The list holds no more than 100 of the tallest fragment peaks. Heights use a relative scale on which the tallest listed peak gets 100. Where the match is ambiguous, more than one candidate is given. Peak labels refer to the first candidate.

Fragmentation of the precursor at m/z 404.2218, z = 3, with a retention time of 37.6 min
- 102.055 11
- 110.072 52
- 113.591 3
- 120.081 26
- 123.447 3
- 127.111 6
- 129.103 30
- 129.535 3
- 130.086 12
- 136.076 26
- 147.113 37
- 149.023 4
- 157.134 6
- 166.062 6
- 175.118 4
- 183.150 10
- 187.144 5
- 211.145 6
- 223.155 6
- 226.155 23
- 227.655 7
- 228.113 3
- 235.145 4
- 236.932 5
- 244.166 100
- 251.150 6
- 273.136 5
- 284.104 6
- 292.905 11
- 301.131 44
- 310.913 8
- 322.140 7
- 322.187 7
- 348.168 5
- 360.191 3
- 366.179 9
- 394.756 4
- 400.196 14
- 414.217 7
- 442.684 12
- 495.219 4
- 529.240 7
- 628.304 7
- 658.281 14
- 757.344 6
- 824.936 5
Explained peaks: 147.113 y1 +K; 244.166 y2 +P; 227.655 y4 2+ +PI; 400.196 b3 +VYH; 628.304 b5 +LD; 757.344 b6 +E; 129.103 y1-H2O; 130.086 y1-NH3; 226.155 y2-H2O; 235.145 a2; 183.150 int PI-CO; 211.145 int PI; 223.155 int HL-CO; 251.150 int HL; 273.136 int YH-CO; 301.131 int YH; 366.179 int HLD; 495.219 int HLDE; 529.240 int YHLD; 102.055 imm E; 110.072 imm H; 136.076 imm Y
Peptide: VYHLDEPIPK (99%)
Error: +3.5 ppm; Share of listed intensity explained: 72%; Cleavages seen: 5 of 9; Protein: ABC transmembrane type-1 domain-containing protein (HMPREF9195_01267, A0AA87NQT2); Position in protein: 52-61; Order not fixed by the main ion series: V1-H3, L4-D5, P7-I8

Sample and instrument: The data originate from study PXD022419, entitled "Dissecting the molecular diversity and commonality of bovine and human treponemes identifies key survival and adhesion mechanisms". Recorded for this sample: material: cell pellet. Protease for the digest: trypsin. Recorded on Q Exactive.